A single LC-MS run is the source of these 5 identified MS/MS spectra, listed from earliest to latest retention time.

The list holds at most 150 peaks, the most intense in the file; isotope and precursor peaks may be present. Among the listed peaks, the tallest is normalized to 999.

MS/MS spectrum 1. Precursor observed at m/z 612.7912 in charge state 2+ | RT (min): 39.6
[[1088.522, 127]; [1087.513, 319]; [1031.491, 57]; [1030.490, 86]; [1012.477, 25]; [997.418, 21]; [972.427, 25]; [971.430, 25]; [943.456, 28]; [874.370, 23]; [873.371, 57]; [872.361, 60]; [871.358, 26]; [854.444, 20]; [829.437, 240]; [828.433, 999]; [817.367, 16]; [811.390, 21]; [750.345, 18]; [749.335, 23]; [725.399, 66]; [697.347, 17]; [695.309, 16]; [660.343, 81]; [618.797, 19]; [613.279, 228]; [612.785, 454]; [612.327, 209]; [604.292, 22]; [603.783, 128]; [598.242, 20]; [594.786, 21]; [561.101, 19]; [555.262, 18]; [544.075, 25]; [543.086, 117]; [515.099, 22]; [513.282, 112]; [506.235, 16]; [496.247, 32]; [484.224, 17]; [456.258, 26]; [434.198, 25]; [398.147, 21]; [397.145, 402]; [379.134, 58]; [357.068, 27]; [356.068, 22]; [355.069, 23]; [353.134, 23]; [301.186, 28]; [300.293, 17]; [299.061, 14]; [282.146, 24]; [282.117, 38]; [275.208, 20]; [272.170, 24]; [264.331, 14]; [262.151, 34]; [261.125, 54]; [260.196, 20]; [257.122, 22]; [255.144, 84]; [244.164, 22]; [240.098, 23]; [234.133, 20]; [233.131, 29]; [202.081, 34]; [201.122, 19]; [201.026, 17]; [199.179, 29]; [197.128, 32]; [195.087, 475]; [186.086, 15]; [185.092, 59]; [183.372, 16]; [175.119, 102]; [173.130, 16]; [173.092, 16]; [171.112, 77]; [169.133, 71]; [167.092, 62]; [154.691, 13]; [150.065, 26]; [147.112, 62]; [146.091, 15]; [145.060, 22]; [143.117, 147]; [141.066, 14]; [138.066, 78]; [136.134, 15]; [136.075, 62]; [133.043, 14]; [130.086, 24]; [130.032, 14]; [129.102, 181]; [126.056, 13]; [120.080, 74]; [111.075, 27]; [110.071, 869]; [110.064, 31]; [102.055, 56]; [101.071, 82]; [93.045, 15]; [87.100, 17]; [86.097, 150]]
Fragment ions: 175.119 y1 +R; 272.170 y2 +P; 456.258 y4 +PS; 513.282 y5 +G; 660.343 y6 +F; 828.433 y8 +PA; 943.456 y9 +D; 1030.490 y10 +S; 1087.513 y11 +G; 195.087 b2 +HG; 282.117 b3 +S; 397.145 b4 +D; 255.144 y2-NH3; 496.247 y5-NH3; 1012.477 y10-H2O; 379.134 b4-H2O; 167.092 a2; 603.783 prec-H2O++; 612.785 prec++; 145.060 internal GS; 185.092 internal PS; 282.146 internal PSP; 110.071 immonium H; 120.080 immonium F; 111.075 immonium H isotope; 398.147 b4 isotope; 829.437 y8 isotope; 1031.491 y10 isotope; 1088.522 y11 isotope
Plausible peptides: {"HGSDPAFGPSPR": "99%"}
Modified residues: none
Molecular formula: C53H77N17O17
Intensity explained: 63%
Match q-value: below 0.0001
Organism: Mus musculus

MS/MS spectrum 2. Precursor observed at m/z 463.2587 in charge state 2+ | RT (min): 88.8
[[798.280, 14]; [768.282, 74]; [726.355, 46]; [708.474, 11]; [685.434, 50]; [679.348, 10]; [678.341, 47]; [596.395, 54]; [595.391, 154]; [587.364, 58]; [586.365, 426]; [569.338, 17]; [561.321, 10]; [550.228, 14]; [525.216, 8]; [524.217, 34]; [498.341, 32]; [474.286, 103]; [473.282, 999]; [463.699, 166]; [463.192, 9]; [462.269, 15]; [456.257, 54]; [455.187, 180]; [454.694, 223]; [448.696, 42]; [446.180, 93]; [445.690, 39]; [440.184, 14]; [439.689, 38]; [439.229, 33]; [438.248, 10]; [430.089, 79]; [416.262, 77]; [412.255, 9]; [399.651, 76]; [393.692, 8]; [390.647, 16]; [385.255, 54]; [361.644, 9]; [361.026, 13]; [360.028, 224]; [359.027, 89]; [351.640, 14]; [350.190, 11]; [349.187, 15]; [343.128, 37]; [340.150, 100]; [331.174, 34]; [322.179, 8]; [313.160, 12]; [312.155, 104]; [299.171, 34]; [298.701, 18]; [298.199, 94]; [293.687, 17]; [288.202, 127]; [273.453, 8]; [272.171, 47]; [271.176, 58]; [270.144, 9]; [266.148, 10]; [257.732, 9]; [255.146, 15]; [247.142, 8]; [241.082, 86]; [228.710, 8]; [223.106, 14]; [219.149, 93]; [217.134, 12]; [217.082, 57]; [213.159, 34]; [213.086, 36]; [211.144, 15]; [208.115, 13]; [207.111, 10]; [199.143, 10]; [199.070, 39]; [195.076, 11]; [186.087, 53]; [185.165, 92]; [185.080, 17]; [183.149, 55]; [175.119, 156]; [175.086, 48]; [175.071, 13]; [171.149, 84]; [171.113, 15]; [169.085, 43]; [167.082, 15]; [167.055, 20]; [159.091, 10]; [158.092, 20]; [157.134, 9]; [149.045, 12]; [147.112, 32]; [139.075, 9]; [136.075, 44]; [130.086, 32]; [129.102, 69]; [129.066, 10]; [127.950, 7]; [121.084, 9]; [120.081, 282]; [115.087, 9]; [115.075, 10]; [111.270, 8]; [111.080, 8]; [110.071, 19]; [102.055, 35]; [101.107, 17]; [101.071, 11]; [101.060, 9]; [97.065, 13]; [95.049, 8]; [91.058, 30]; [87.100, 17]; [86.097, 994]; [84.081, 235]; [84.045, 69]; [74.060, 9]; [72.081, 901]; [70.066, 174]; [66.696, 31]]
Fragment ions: 175.119 y1 +R; 288.202 y2 +L; 416.262 y3 +Q; 473.282 y4 +G; 586.365 y5 +L; 293.687 y5++; 685.434 y6 +V; 241.082 b2 +[-17.0265]-QE; 340.150 b3 +V; 158.092 y1-NH3; 271.176 y2-NH3; 456.257 y4-NH3; 569.338 y5-NH3; 84.045 a1; 213.086 a2; 312.155 a3; 171.113 internal LG; 185.165 internal VL-CO; 186.087 internal GQ; 213.159 internal VL; 299.171 internal LGQ; 412.255 internal LGQL; 72.081 immonium V; 86.097 immonium L/I; 101.071 immonium Q; 102.055 immonium E; 87.100 immonium L/I isotope; 313.160 a3 isotope; 474.286 y4 isotope; 587.364 y5 isotope
Plausible peptides: {"[-17.0265]-QEVLGQLR": "99%"}
Modified residues: cyclisation to pyroglutamate on the N-terminus
Molecular formula: C40H68N12O13
Intensity explained: 55%
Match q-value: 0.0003
Organism: Mus musculus
Probably co-isolated: ESLPILPR, charge 2, m/z 462.78; its peaks: 217.082 b2; 272.171 y2; 385.255 y3; 498.341 y4; 595.391 y5; 708.474 y6

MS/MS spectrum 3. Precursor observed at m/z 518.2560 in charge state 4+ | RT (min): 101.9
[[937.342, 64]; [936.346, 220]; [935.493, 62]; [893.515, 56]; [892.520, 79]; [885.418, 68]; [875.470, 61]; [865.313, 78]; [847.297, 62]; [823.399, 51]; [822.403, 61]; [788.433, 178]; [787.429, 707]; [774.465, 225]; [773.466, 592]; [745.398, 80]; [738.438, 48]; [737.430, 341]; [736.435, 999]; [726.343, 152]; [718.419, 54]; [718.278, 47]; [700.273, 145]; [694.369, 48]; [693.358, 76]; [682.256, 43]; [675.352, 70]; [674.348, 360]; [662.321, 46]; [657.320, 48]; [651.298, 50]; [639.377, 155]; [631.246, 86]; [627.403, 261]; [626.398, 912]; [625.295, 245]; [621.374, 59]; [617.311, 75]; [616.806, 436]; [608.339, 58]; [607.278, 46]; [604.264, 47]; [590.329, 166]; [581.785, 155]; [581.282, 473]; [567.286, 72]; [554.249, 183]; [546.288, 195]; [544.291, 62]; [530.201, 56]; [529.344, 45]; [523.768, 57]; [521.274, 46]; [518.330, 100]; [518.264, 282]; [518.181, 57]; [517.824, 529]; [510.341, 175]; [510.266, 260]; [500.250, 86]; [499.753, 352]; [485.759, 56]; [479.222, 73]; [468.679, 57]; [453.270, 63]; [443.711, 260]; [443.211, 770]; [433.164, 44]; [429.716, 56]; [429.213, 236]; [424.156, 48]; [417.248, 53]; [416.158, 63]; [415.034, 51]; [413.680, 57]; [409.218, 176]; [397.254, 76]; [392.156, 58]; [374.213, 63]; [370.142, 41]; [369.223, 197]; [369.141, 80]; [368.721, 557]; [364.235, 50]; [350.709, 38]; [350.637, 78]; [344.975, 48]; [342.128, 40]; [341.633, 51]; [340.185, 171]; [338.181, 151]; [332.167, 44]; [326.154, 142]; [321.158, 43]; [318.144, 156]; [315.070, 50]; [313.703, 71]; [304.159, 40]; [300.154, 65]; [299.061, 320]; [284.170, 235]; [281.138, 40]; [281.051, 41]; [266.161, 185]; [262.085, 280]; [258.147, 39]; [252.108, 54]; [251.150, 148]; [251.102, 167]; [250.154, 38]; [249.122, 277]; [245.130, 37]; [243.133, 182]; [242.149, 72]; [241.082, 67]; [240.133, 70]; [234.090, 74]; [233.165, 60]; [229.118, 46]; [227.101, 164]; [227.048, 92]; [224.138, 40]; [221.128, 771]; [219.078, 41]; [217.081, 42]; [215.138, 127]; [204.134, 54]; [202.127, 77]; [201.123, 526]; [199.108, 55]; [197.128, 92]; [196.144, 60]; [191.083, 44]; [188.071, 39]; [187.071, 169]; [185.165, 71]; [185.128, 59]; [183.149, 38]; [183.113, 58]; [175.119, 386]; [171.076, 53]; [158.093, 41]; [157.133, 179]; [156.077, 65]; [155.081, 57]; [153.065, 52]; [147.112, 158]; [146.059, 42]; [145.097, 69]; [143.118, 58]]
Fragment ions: 147.112 y1 +K; 284.170 y2 +H; 397.254 y3 +L; 510.341 y4 +L; 639.377 y5 +E; 736.435 y6 +P; 368.721 y6++; 892.520 y8 +GV; 416.158 b3 +DYH; 530.201 b4 +N; 631.246 b5 +T; 718.278 b6 +S; 865.313 b7 +M[+15.9949]; 433.164 b7++; 936.346 b8 +A; 468.679 b8++; 266.161 y2-H2O; 621.374 y5-H2O; 718.419 y6-H2O; 700.273 b6-H2O; 350.637 b6-H2O++; 847.297 b7-H2O; 424.156 b7-H2O++; 885.418 b16-NH3++; 251.102 a2; 300.154 internal LEG; 340.185 internal PEL; 364.235 internal LLH; 453.270 internal PELL; 590.329 internal PELLH; 252.108 a2 isotope; 369.223 y6++ isotope; 893.515 y8 isotope; 937.342 b8 isotope
Plausible peptides: {"DYHNTSM[+15.9949]ALEGVPELLHK": "99%"}
Modified residues: oxidation on M7
Molecular formula: C90H140N24O30S
Intensity explained: 23%
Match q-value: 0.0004
Organism: Mus musculus

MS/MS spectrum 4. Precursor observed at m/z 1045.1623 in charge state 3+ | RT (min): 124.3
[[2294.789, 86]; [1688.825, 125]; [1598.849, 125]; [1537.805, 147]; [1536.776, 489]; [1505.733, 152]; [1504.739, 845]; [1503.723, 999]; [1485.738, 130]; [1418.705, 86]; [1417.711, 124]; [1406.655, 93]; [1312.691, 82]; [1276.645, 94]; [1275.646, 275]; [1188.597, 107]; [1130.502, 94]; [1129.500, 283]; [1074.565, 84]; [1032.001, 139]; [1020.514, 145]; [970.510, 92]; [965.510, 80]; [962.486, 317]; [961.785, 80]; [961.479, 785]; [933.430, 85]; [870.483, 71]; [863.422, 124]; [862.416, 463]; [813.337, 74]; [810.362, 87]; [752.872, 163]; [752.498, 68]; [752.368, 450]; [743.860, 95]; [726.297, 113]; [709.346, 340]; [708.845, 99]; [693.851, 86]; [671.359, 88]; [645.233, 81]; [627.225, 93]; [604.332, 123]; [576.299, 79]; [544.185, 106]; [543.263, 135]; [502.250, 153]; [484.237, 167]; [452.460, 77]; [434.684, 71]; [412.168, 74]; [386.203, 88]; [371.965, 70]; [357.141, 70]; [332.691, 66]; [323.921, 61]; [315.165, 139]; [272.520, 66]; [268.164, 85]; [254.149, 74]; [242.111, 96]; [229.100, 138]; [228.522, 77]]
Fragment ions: 604.332 y5; 862.416 y7 +EE; 961.479 y8 +V; 1074.565 y9 +I; 1188.597 y10 +N; 1275.646 y11 +S; 1406.655 y12 +M; 1503.723 y13 +P; 752.368 y13++; 1688.825 y15 +NA; 502.250 b5; 1485.738 y13-H2O; 743.860 y13-NH3++; 254.149 b3-H2O; 484.237 b5-H2O; 229.100 internal PM; 315.165 internal SLN; 386.203 internal SLNA; 544.185 internal PSDED; 645.233 internal PSDEDT; 752.872 y13++ isotope; 863.422 y7 isotope; 962.486 y8 isotope; 1276.645 y11 isotope; 1504.739 y13 isotope; 1505.733 y13 2nd isotope
Plausible peptides: {"LSATEPSDEDTVSLNAPMSNIVEEDQTIK": "90%"}
Modified residues: none
Molecular formula: C130H213N33O54S
Intensity explained: 60%
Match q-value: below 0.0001
Organism: Mus musculus

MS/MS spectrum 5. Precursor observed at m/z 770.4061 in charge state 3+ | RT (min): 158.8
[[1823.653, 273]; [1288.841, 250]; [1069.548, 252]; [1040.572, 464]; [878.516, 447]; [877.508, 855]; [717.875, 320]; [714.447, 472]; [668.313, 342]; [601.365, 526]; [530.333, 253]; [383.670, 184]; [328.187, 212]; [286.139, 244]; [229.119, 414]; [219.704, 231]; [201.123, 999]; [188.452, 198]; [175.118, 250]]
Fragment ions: 175.118 y1 +R; 530.333 y4 +LIE; 601.365 y5 +A; 714.447 y6 +L; 877.508 y7 +Y; 1040.572 y8 +Y; 229.119 b2 +DI; 328.187 b3 +V; 201.123 a2; 878.516 y7 isotope
Plausible peptides: {"DIVEAGLAGDTNLYYLALIER": "90%"}
Modified residues: none
Molecular formula: C104H165N25O34
Intensity explained: 68%
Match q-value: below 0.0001
Organism: Mus musculus

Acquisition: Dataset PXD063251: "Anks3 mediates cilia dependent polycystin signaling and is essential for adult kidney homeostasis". Organism(s): Mus musculus. The study asks how Anks3 mediates cilia-dependent polycystin signaling in the kidney. Anks3 was immunoprecipitated from primary kidney cell cultures of an inducible Pkd1 conditional mouse line, with (Pkd1 knockout) or without (wild type) in vitro doxycycline induction, three mice each. The Anks3 interactors and phosphorylation changes were compared by label-free proteomics. Experimental condition: strain: Pkd1 flox/flox; Pax8rtTA; TetOCre; material: primary kidney cell culture; extract: anti-Anks3 immunoprecipitate, 75 kDa gel band. Protein cleavage by trypsin. The instrument was Q Exactive Plus.